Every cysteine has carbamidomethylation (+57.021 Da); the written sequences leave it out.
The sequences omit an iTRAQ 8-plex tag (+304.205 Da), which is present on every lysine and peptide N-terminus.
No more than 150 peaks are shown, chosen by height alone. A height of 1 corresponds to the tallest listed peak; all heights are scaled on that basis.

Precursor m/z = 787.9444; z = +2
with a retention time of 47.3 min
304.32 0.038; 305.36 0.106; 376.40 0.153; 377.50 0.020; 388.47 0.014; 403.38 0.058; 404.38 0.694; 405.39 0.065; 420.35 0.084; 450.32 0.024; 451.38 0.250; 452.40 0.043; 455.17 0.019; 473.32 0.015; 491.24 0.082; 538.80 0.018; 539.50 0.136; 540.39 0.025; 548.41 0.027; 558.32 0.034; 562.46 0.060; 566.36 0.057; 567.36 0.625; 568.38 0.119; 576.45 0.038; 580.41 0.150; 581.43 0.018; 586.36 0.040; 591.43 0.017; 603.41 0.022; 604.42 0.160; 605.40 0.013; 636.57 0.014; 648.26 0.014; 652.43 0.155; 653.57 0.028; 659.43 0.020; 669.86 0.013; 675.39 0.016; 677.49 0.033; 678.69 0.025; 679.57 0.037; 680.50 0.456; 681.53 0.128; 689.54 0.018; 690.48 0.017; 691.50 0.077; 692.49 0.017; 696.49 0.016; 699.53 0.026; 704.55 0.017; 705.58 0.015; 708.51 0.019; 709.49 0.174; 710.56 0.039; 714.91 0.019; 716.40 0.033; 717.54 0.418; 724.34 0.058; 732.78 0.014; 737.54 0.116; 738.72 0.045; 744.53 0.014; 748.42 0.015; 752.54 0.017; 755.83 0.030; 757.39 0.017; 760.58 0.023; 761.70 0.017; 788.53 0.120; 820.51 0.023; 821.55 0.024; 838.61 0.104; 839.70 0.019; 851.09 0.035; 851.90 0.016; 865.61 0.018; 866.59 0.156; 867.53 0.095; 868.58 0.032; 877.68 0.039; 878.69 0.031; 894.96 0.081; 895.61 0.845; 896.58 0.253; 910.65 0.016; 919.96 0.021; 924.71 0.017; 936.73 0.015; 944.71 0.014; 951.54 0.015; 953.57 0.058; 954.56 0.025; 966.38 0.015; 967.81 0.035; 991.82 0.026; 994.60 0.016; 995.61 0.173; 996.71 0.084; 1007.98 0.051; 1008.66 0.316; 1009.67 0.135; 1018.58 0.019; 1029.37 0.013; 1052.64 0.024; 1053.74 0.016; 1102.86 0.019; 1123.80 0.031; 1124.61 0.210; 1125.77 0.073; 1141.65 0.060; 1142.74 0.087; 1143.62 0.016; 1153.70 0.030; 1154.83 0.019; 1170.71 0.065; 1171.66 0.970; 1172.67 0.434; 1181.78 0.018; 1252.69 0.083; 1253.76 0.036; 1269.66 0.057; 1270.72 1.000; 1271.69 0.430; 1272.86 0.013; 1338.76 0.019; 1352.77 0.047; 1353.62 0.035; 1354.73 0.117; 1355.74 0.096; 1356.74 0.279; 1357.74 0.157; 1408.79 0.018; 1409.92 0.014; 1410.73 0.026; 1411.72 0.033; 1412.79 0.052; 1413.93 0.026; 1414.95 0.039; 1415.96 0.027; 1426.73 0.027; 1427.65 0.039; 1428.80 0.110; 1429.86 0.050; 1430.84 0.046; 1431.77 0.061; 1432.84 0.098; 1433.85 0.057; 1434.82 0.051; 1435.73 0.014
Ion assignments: 451.38: y1 +K; 580.41: y2 +E; 709.49: y3 +E; 838.61: y4 +E; 895.61: y5 +G; 1008.66: y6 +I; 1171.66: y7 +Y; 586.36: y7(2+); 404.38: b1 +V; 567.36: b2 +Y; 680.50: b3 +I; 737.54: b4 +G; 866.59: b5 +E; 995.61: b6 +E; 1124.61: b7 +E; 562.46: y2-H2O; 691.50: y3-H2O; 820.51: y4-H2O; 821.55: y4-NH3; 1153.70: y7-H2O; 376.40: a1; 539.50: a2; 652.43: a3; 405.39: b1 isotope; 452.40: y1 isotope; 568.38: b2 isotope; 581.43: y2 isotope; 681.53: b3 isotope; 710.56: y3 isotope; 738.72: b4 isotope; 839.70: y4 isotope; 867.53: b5 isotope; 896.58: y5 isotope; 996.71: b6 isotope; 1009.67: y6 isotope; 1125.77: b7 isotope; 1154.83: y7-H2O isotope; 1172.67: y7 isotope
Peptide call: VYIGEEEK [high]
Mass error: -4.5 ppm; Share of listed intensity explained: 55%; Bond coverage: 7 of 7; Residues whose order the peaks leave open: none

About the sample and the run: The sample is from Rattus rattus. Experimental condition: material: INS-1E insulinoma cells; strain: INS-1E. Cleavage enzyme: trypsin. Acquisition: CID on LTQ Orbitrap Velos. Fragments were measured at unit resolution, so match them within 0.5 m/z.